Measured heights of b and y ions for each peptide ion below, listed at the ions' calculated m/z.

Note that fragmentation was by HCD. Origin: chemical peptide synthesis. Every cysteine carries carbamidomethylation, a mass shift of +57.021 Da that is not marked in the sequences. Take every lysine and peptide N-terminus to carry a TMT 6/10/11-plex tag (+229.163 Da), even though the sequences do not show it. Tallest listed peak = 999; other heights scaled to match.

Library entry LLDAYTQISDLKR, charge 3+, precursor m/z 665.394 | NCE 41
175.119;649 "y1"
266.692;50 "y2++"
323.234;889 "y3++"
343.254;639 "b1"
380.748;70 "y4++"
424.264;60 "y5++"
456.338;230 "b2"
480.806;60 "y6++"
532.377;40 "y2"
544.835;60 "y7++"
571.365;999 "b3"
595.359;90 "y8++"
642.402;689 "b4"
645.461;240 "y3"
676.890;60 "y9++"
712.409;260 "y10++"
760.488;40 "y4"
769.922;80 "y11++"
805.466;310 "b5"
826.464;120 "y12++"
847.520;180 "y5"
906.513;120 "b6"
910.532;70 "b12++"
960.604;110 "y6"
1034.572;110 "b7"
1088.662;60 "y7"
1147.656;30 "b8"
1189.710;120 "y8"
1349.715;50 "b10"
1352.774;60 "y9"
1423.811;40 "y10"
1538.838;40 "y11"
1651.922;20 "y12"

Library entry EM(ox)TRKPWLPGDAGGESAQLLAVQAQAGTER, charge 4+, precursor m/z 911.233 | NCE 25
405.209;38 "y3"
430.715;38 "y8++"
462.231;154 "y4"
480.249;38 "y9++"
533.268;154 "y5"
661.326;230 "y6"
732.363;384 "y7"
753.393;77 "b17+++"
796.079;615 "b18+++"
833.774;922 "b19+++"
860.422;500 "y8"
871.468;807 "b20+++"
893.490;77 "b11++"
895.147;999 "b21+++"
928.170;346 "b22+++"
959.490;461 "y9"
970.856;269 "b23+++"
994.535;154 "b24+++"
1030.528;577 "y10"
1037.222;115 "b25+++"
1050.551;38 "b15++"
1060.901;115 "b26+++"
1129.586;115 "b17++"
1143.612;230 "y11"
1193.615;154 "b18++"
1250.157;115 "b19++"
1256.696;115 "y12"
1306.699;77 "b20++"
1342.218;115 "b21++"
1391.752;77 "b22++"

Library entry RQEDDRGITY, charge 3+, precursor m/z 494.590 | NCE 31
182.081;945 "y1"
193.639;196 "b1++"
257.669;107 "b2++"
283.129;553 "y2"
322.190;196 "b3++"
379.703;999 "b4++"
386.271;89 "b1"
437.217;767 "b5++"
543.778;125 "b7++"
600.320;178 "b8++"
609.336;410 "y5"
650.844;89 "b9++"
724.362;678 "y6"
758.399;71 "b4"
839.389;232 "y7"
873.426;54 "b5"
968.432;125 "y8"
1096.491;125 "y9"

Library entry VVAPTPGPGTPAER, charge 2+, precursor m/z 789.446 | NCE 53
175.119;400 "y1"
304.162;30 "y2"
329.239;999 "b1"
428.307;350 "b2"
472.251;100 "y4"
499.344;160 "b3"
630.321;10 "y6"
697.445;20 "b5"
727.373;20 "y7"
784.395;20 "y8"
881.448;20 "y9"

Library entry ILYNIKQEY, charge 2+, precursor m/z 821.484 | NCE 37
182.081;20 "y1"
343.254;999 "b1"
456.338;539 "b2"
602.397;350 "b6++"
619.402;330 "b3"
666.426;220 "b7++"
730.948;360 "b8++"
733.445;629 "b4"
796.440;539 "y4"
846.529;330 "b5"
909.524;200 "y5"
1023.567;430 "y6"
1186.631;410 "y7"
1203.786;30 "b6"
1299.715;529 "y8"